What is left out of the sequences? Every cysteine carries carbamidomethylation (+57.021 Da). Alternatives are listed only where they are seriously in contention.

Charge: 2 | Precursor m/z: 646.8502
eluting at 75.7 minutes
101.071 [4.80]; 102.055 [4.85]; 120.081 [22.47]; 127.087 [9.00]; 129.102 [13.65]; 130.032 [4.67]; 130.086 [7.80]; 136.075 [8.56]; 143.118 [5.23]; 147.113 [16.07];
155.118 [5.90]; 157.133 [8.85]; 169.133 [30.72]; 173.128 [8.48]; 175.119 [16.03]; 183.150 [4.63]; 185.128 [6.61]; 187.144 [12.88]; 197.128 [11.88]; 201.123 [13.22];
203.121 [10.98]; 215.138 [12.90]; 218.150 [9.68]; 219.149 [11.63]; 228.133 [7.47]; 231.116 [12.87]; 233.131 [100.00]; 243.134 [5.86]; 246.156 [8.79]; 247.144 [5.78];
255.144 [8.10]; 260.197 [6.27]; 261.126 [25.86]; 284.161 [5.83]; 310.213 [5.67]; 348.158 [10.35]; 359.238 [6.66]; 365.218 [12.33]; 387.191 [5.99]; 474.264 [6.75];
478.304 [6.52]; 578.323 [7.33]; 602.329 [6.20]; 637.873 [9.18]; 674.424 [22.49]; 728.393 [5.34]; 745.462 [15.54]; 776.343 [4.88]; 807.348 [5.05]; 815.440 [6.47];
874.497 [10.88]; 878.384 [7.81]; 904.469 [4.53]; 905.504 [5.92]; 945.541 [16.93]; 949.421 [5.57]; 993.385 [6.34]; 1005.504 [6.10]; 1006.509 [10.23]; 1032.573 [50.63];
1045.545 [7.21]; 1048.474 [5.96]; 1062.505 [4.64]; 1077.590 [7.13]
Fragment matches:
102.055	immonium E
120.081	immonium F
129.102	y1-H2O
130.086	y1-NH3
147.113	y1
197.128	b2-CH4SO
201.123	y2-NH3
218.150	y2
233.131	a2
261.126	b2
284.161	b3-CH4SO
310.213	internal PVL
348.158	b3
365.218	y3
478.304	y4
674.424	y6
745.462	y7
874.497	y8
945.541	y9
1032.573	y10
Sequence: M[+15.9949]ISAEAPVLFAK
Probability correct: 0.99
Chemical formula: C59H97N13O17S
Cleavages seen: 9 of 11
Neutral mass: 1291.686 Da

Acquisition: Sampled organism(s): Marchantia polymorpha. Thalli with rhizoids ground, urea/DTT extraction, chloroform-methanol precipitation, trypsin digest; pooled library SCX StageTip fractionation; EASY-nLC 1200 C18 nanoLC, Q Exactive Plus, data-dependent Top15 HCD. Sample conditions: run type: fraction series; material: thallus with rhizoids; pooled conditions: Tak-1, Tak-2, Mpfer-1, Mpmri-1; extract: strong cation exchange fractionation; fraction: SCX fraction 5. Protein cleavage by trypsin. Spectra were recorded on Q Exactive Plus using HCD fragmentation.